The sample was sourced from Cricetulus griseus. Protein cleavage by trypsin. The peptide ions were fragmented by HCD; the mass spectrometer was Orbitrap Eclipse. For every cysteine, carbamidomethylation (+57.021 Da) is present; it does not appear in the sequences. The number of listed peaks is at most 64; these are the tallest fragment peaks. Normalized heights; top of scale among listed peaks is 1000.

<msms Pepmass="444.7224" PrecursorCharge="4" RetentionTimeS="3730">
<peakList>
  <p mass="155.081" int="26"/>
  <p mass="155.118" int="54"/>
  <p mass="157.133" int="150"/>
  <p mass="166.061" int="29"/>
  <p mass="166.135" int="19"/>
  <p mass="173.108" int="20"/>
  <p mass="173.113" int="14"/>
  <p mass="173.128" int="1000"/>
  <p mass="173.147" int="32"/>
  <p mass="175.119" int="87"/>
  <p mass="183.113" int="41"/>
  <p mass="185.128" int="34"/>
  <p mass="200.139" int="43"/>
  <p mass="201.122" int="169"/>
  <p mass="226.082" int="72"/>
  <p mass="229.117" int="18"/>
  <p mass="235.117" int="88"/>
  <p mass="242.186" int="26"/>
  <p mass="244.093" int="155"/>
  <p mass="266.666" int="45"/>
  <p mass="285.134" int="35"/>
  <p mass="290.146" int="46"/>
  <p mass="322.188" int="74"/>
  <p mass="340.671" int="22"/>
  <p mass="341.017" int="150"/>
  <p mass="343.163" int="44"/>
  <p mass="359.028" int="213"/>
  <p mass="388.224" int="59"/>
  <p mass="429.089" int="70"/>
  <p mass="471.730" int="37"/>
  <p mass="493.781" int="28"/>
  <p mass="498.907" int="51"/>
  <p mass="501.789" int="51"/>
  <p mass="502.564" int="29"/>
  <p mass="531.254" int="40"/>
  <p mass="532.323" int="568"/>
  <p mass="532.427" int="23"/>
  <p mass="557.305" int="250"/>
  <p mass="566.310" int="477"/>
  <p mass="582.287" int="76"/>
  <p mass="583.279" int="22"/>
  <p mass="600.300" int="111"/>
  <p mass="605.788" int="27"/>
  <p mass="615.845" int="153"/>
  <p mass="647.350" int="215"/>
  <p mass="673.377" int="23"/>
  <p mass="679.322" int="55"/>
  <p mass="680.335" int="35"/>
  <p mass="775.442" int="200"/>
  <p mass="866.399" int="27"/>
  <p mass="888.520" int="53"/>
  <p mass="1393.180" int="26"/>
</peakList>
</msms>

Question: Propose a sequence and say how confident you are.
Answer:
1. AIPHFTATADAFKDDR (99%)

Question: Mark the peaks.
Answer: 566.310 [b5] | 157.133 [a2] | 175.119 [y1] | 679.322 [y12^2] | 498.907 [y13^3] | 290.146 [y2] | 531.254 [y14^3] | 680.335 [y5] | 185.128 [b2] | 605.788 [y11^2] | 866.399 [y7] | 340.671 [y5^2]

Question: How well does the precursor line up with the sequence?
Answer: We calculate m/z 444.7232, so the error is -1.9 ppm.